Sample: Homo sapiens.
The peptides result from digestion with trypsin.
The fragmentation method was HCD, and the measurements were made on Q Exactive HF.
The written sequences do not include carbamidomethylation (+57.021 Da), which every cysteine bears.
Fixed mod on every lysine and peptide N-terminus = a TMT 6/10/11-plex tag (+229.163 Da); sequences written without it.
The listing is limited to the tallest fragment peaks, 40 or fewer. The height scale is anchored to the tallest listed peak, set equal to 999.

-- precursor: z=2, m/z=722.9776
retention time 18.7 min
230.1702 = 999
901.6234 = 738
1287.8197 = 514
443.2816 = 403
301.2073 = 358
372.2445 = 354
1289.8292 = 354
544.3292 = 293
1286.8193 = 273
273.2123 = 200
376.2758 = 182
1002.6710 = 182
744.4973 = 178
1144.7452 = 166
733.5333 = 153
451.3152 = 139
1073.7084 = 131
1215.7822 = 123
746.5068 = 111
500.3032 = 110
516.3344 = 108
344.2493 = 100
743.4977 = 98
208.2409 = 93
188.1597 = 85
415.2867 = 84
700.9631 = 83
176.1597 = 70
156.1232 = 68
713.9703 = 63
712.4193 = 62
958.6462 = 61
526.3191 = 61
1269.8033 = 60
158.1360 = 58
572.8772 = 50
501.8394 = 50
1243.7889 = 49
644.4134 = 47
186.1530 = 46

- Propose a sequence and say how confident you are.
  AAATPAKK (99%)

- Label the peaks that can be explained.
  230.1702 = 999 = tag ion
901.6234 = 738 = y4
1287.8197 = 514 = ?
443.2816 = 403 = b3
301.2073 = 358 = b1
372.2445 = 354 = b2
1289.8292 = 354 = ?
544.3292 = 293 = b4
1286.8193 = 273 = ?
273.2123 = 200 = a1
376.2758 = 182 = y1
1002.6710 = 182 = y5
744.4973 = 178 = ?
1144.7452 = 166 = y7
733.5333 = 153 = y2
451.3152 = 139 = y4(2+)
1073.7084 = 131 = y6
1215.7822 = 123 = ?
746.5068 = 111 = ?
500.3032 = 110 = ?
516.3344 = 108 = a4
344.2493 = 100 = a2
743.4977 = 98 = ?
208.2409 = 93 = ?
188.1597 = 85 = ?
415.2867 = 84 = a3
700.9631 = 83 = ?
176.1597 = 70 = ?
156.1232 = 68 = ?
713.9703 = 63 = precursor-H2O(2+)
712.4193 = 62 = b6
958.6462 = 61 = ?
526.3191 = 61 = b4-H2O
1269.8033 = 60 = ?
158.1360 = 58 = ?
572.8772 = 50 = y7(2+)
501.8394 = 50 = y5(2+)
1243.7889 = 49 = ?
644.4134 = 47 = ?
186.1530 = 46 = ?

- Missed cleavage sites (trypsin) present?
  Yes, 1: after K7.

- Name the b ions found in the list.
  b1, b2, b3, b4 and b6.

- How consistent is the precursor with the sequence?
  Using the theoretical m/z of 722.9764, one obtains an error of +1.7 ppm.

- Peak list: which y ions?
  y1, y2, y4, y5, y6 and y7.